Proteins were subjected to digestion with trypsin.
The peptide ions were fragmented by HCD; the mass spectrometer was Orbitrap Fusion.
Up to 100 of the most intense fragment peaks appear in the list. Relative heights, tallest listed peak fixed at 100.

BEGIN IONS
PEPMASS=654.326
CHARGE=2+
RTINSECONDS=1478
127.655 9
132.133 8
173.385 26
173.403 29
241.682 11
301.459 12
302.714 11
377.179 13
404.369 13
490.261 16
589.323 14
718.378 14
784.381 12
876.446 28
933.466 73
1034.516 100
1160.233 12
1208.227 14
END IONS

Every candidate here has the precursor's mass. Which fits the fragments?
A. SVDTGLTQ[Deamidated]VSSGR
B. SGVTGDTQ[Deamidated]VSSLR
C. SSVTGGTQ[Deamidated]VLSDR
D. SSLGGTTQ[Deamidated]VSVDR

(C)
Series b and y, matched ions: 0 for A, 0 for B, 6 for C and 0 for D.

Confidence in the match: 98%
Fragment ions: y3 = 377.179 | y4 = 490.261 | y6 = 718.378 | y8 = 876.446 | y9 = 933.466 | y10 = 1034.516